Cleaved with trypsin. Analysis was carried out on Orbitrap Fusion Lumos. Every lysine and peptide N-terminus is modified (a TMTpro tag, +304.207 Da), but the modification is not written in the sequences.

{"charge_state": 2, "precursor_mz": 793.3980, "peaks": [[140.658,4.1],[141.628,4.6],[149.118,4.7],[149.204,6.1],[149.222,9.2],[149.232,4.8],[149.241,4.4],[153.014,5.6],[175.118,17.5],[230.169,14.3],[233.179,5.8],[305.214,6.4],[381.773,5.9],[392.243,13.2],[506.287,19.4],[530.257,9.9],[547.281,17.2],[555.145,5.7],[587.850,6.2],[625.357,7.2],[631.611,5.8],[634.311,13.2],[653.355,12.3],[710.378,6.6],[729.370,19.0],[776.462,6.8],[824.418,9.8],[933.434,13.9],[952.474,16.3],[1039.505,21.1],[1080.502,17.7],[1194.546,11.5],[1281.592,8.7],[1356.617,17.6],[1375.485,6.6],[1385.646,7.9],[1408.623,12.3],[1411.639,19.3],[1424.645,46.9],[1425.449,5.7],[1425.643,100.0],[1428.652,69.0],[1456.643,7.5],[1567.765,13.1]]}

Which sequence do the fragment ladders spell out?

Since the precursor at m/z 793.3980 has charge 2+, its neutral mass is 1584.781 Da.

y ions in order from the C-terminus, measured from water plus a proton (19.018):
y1 175.118: +156.100 = R
y(n) 547.281: +372.163 = maybe W + W
y(n) 634.311: +87.030 = S
y(n) 933.434: +299.123 = an unread stretch
y(n) 1080.502: +147.068 = F
y(n) 1194.546: +114.044 = N
MH+ minus the last y ion: 391.24 = S with the terminal +304.21

b series, N-terminal end first, starting from the mass of a proton (1.007):
b1 392.243: +391.236 = S with the terminal +304.21
b2 506.287: +114.044 = N
b3 653.355: +147.068 = F
b4 710.378: +57.023 = G
b5 824.418: +114.040 = N
b6 952.474: +128.056 = Q
b7 1039.505: +87.031 = S

Result: SNFGNQS[372.163]R, incomplete where a mass is shown.

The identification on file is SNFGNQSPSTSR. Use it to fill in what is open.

- PSTS: calculated 372.164, observed 372.163
The whole peptide comes to 1584.782 Da, against 1584.781 measured.

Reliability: 99%
Identified fragments:
y1+ 175.118
cleaved tag 305.214
b1+ 392.243
b2+ 506.287
y5-NH3+ 530.257
y5+ 547.281
a3+ 625.357
y6+ 634.311
b3+ 653.355
b4+ 710.378
b5+ 824.418
y9+ 933.434
b6+ 952.474
b7+ 1039.505
y10+ 1080.502
y11+ 1194.546